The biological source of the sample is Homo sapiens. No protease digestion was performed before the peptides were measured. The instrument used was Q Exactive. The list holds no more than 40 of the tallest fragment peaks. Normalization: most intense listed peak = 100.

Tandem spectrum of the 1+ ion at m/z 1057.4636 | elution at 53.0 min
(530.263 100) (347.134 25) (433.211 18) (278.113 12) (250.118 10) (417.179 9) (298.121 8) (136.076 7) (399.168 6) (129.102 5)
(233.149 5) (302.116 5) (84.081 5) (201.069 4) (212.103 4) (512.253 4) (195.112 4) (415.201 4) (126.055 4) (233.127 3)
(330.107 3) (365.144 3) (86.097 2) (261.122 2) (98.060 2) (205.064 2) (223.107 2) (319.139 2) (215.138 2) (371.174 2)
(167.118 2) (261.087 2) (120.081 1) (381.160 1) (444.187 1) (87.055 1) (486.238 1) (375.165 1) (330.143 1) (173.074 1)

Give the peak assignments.
86.097 -> Imm-L/I, 87.055 -> a(1), 136.076 -> Imm-Y, 167.118 -> internal PP-CO, 173.074 -> internal PC-CO, 195.112 -> internal PP, 201.069 -> internal PC, 205.064 -> internal CT, 215.138 -> y(2)-H2O, 233.127 -> internal YP-CO, 233.149 -> y(2), 250.118 -> a(2), 261.122 -> internal YP, 278.113 -> b(2), 298.121 -> internal PPC, 302.116 -> internal PCT, 365.144 -> b(3), 399.168 -> internal PPCT, 415.201 -> y(4)-H2O, 433.211 -> y(4), 512.253 -> y(5)-H2O, 530.263 -> y(5)

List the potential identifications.
NYSYPPCTL
Reliability: near certain, 99%

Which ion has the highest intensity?
m/z 530.263 is due to y(5), that is, the last 5 residues (PPCTL), charge 1+.